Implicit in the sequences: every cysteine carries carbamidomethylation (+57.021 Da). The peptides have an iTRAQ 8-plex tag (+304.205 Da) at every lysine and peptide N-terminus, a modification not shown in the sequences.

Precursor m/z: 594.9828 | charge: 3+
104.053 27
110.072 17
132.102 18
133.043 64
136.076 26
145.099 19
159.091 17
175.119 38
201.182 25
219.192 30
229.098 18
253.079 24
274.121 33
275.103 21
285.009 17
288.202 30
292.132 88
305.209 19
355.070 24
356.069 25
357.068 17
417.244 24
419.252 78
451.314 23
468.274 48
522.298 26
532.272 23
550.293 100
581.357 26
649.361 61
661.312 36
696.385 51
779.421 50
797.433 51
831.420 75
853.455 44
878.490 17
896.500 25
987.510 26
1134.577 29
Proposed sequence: NMVFGVGLEDELR
Match confidence: very high
Also possible: none
Modifications: only the fixed ones | Precursor error: -1.3 ppm | Share of listed intensity explained: 44% | Bonds covered: 11 of 12 | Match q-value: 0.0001 | Protein's organism: Penaeus vannamei | Neutral mass: 1781.927 Da | Peptide ends: one end was not made by the enzyme | Order taken from the database: G7-L8
Assignments:
immonium M 104.053
y1 175.119
y2 288.202
y3 417.244
b1 419.252
a2 522.298
y4 532.272
b2 550.293
b3 649.361
y5 661.312
y7 831.420
b5 853.455
y9 987.510
y10 1134.577

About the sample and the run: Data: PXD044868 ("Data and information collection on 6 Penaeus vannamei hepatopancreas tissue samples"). The sample originates from Penaeus vannamei. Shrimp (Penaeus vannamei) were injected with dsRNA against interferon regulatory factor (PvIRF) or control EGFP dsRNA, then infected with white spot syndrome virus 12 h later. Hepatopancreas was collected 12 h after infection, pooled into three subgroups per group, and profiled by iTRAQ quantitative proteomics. Sample conditions: material: hepatopancreas; treatment: white spot syndrome virus infection; time: 12 h post infection. For digestion, trypsin was used. The instrument was Q Exactive HF.